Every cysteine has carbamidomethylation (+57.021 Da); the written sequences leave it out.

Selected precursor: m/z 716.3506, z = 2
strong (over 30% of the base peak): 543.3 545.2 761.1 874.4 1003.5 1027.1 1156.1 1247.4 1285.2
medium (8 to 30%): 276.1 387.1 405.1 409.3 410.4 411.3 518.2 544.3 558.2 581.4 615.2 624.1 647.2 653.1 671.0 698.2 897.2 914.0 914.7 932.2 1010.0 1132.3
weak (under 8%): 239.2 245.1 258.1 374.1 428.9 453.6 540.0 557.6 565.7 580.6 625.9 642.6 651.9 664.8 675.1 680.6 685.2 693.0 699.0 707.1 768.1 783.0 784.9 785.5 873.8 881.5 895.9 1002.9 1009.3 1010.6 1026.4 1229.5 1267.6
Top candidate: ALDEELNEIEEK
Assignment confidence: 99%
Mass error: +6.3 ppm
Bonds covered: 11 of 11
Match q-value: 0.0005
Source protein: Serine--tRNA ligase (serS, A0A2T5IIC9)
Residues: 85-96
Fragment matches: y2 (276.1), y3 (405.1), y4 (518.2), y5 (647.2), y6 (761.1), y7 (874.4), y8 (1003.5), y9 (1132.3), y10 (1247.4), y10 2+ (624.1), y11 2+ (680.6), b4 (428.9), b5 (558.2), b6 (671.0), b8 (914.0), b9 (1027.1), b10 (1156.1), b11 (1285.2), y3-H2O (387.1), y10-H2O 2+ (615.2), b5-H2O (540.0), b6-H2O (653.1), b7-NH3 (768.1), b8-NH3 (897.2), b9-H2O (1009.3)

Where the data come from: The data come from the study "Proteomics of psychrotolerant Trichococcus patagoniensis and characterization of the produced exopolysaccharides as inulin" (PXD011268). Source organism: Trichococcus patagoniensis. Experimental condition: strain: DSM 18806T; material: cells; treatment: growth at 30 °C; extract: French press lysate, in-gel tryptic digest; fraction: gel slice b. The peptides come from proteins digested with trypsin. Instrument: LTQ Orbitrap, CID. Expect fragment mass errors of up to 0.5 m/z.